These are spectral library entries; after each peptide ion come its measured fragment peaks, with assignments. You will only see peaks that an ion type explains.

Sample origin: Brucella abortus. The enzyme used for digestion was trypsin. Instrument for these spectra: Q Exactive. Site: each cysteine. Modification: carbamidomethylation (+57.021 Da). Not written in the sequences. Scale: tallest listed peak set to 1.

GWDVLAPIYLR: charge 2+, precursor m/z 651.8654
159.092 [0.09] W immonium, 175.119 [0.13] y1+, 211.144 [0.03] internal PI,
215.103 [0.04] internal DV, 216.114 [0.34] a2+, 244.108 [0.50] b2+,
302.115 [0.07] internal WD, 328.187 [0.03] internal DVL, 374.208 [0.03] internal PIY,
430.212 [0.03] a4+, 434.240 [0.03] y3-NH3+, 451.269 [0.02] y3+,
458.203 [0.09] b4+, 642.325 [0.02] b6+, 644.377 [0.10] y5-NH3+,
661.405 [0.75] y5+, 715.415 [0.03] y6-NH3+, 732.441 [0.90] y6+,
845.526 [1.00] y7+, 944.594 [0.28] y8+, 1059.623 [0.54] y9+
ID confidence: almost certain, 99%

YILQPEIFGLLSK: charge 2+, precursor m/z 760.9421
129.103 [0.03] y1-H2O+, 136.076 [0.35] Y immonium, 147.114 [0.01] y1+,
216.135 [0.01] y2-H2O+, 234.146 [0.07] y2+, 242.150 [0.22] internal LQ,
249.160 [0.85] a2+, 277.155 [0.66] b2+, 318.182 [0.04] internal IFG,
340.188 [0.08] internal PEI, 347.230 [0.06] y3+, 390.239 [0.12] b3+,
431.266 [0.01] internal IFGL, 460.314 [0.04] y4+, 490.304 [0.02] a4+,
502.295 [0.09] y9++, 517.336 [0.13] y5+, 518.302 [0.03] b4+,
544.278 [0.03] internal PEIFG, 557.321 [0.07] y10-H2O++, 657.361 [0.11] internal PEIFGL,
664.403 [0.15] y6+, 777.489 [0.09] y7+, 857.479 [0.07] b7+,
906.535 [0.03] y8+, 1003.585 [1.00] y9+, 1113.628 [0.04] y10-H2O+,
1114.622 [0.17] y10-NH3+, 1244.730 [0.14] y11+
ID confidence: almost certain, 99%

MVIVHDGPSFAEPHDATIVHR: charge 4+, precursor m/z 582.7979
120.081 [0.23] F immonium, 175.120 [0.40] y1+, 203.122 [1.00] a2+,
231.118 [0.13] b2+, 350.148 [0.09] internal PHD, 411.245 [0.09] y3+,
474.754 [0.24] y8++, 523.283 [0.56] y9++, 629.300 [0.23] y17+++,
629.637 [0.32] y17+++ isotope, 696.417 [0.13] y6+, 700.029 [0.09] y19+++,
780.380 [0.34] y14-NH3++, 811.445 [0.44] y7+, 817.409 [0.28] y15++,
874.920 [0.12] y16++, 936.469 [0.09] b9+, 943.445 [0.08] y17++,
948.500 [0.08] y8+, 1045.563 [0.60] y9+
ID confidence: almost certain, 99%